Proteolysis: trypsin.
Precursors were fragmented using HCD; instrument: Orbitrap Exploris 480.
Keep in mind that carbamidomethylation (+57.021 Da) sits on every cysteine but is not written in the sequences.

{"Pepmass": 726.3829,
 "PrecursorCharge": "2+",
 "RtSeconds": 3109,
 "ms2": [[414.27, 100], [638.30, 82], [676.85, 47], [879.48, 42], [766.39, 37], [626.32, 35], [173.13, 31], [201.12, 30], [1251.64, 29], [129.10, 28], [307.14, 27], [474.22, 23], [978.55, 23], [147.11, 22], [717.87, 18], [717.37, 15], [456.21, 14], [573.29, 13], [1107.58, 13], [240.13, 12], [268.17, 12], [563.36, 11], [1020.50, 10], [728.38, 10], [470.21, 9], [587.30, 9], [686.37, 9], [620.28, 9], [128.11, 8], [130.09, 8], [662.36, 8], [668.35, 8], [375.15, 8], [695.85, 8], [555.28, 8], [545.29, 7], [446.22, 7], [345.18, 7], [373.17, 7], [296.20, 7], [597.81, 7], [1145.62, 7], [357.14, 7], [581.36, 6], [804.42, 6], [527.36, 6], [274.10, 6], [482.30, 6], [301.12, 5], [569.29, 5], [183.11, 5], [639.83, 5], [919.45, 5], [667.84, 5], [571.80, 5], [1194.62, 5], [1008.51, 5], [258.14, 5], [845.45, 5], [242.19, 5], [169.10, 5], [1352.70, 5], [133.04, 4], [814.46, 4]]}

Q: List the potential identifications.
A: VTGSEVLKPAYCK (confidence 99%)

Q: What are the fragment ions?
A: 129.10: y1-H2O; 130.09: y1-NH3; 133.04: imm(C(cam)); 147.11: y1; 169.10: int(PA); 173.13: a2; 183.11: b2-H2O; 201.12: b2; 240.13: b3-H2O; 242.19: int(LK); 258.14: b3; 274.10: int(GSE); 307.14: y2; 345.18: b4; 373.17: int(GSEV); 375.15: int(TGSE); 446.22: a5; 456.21: b5-H2O; 470.21: y3; 474.22: b5; 545.29: y9-H2O²⁺; 555.28: b6-H2O; 573.29: b6; 597.81: y10²⁺; 626.32: y11²⁺; 638.30: y5; 667.84: y12-H2O²⁺; 668.35: b7-H2O; 676.85: y12²⁺; 686.37: b7; 717.37: precursor-H2O²⁺; 717.87: precursor-NH3²⁺; 766.39: y6; 814.46: b8; 879.48: y7; 978.55: y8; 1107.58: y9; 1145.62: b11; 1194.62: y10; 1251.64: y11; 1352.70: y12

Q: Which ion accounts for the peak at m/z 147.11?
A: That peak, m/z 147.11, is y1: the last residue (K), charge 1+.

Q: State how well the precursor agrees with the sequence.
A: The theoretical m/z is 726.3818, which gives an error of +1.5 ppm.

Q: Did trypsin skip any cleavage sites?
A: Zero.